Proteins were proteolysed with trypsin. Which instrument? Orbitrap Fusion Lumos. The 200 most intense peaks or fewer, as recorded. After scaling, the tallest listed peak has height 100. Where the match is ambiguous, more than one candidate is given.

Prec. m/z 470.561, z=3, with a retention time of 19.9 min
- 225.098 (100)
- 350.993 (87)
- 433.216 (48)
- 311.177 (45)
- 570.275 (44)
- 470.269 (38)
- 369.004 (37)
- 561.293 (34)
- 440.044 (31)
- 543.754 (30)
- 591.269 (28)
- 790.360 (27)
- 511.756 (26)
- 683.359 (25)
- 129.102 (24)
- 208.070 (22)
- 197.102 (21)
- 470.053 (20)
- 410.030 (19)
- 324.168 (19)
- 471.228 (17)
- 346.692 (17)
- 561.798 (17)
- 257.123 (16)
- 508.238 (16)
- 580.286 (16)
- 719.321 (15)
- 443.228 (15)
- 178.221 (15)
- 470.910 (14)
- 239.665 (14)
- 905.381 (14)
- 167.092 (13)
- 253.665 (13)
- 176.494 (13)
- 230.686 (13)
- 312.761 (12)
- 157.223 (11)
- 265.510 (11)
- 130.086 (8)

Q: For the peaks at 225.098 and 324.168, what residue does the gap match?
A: The spacing of 99.070 matches valine (V), whose residue mass is 99.068.

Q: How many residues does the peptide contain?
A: Number of residues: 14.

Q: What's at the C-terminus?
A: Arginine, R.

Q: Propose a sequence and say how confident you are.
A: SHVAGQM[Oxidation]LHGGGSR
Certainty: almost certain

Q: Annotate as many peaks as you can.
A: 433.216 is y5, 570.275 is y6 +H, 683.359 is y7 +L, 508.238 is y10++ +GQM[Oxidation], 543.754 is y11++ +A, 225.098 is b2 +SH, 324.168 is b3 +V, 580.286 is b6 +AGQ, 197.102 is a2, 257.123 is int AGQ

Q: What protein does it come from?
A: Carnitine O-acetyltransferase (CRAT, P43155), residues 302 to 315.

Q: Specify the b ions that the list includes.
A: b2, b3 and b6.

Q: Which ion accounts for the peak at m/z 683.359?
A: The signal at m/z 683.359 is annotated y7: the last 7 residues (LHGGGSR), charge 1+.